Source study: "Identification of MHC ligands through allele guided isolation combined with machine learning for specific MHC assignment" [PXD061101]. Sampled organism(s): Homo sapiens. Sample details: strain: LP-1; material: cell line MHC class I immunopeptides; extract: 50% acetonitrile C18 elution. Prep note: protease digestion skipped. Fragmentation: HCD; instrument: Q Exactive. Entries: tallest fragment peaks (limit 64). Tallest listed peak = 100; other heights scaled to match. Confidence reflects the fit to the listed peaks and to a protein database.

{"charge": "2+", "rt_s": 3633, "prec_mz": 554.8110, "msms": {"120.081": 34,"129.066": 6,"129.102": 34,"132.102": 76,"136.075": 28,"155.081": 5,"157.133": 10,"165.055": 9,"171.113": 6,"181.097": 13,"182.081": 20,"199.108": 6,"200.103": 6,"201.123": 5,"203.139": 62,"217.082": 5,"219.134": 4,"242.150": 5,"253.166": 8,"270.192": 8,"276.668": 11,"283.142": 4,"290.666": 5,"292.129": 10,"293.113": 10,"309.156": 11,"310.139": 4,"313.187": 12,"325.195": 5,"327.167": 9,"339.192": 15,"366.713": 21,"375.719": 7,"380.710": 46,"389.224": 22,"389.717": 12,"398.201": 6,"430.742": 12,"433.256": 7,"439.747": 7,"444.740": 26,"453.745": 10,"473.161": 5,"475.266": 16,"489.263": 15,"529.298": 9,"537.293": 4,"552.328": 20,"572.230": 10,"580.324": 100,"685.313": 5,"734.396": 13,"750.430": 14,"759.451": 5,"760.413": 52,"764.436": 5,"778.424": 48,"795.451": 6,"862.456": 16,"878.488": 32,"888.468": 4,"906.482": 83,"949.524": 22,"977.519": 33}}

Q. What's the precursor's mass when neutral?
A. The expression (m/z − 1.00728) × 2 evaluates to 1107.607 Da.

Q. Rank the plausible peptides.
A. {"IRYFPTQAL": "99%"}

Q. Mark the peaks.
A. 132.10 y1+, 203.14 y2+, 529.30 y5+, 270.19 b2+, 433.26 b3+, 580.32 b4+, 290.67 b4++, 339.19 b5++, 778.42 b6+, 389.72 b6++, 906.48 b7+, 453.75 b7++, 977.52 b8+, 489.26 b8++, 313.19 y3-H2O+, 253.17 b2-NH3+, 760.41 b6-H2O+, 380.71 b6-H2O++, 888.47 b7-H2O+, 444.74 b7-H2O++, 552.33 a4+, 750.43 a6+, 878.49 a7+, 949.52 a8+, 171.11 int(PT-CO), 181.10 int(PT-H2O), 199.11 int(PT), 200.10 int(QA), 309.16 int(PTQ-H2O), 327.17 int(PTQ), 398.20 int(PTQA), 120.08 F immonium, 136.08 Y immonium

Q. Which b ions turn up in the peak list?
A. b2, b3, b4, b5, b6, b7 and b8.

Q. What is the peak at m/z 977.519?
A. Peak at m/z 977.519, assigned b8+: the first 8 residues (IRYFPTQA), charge 1+.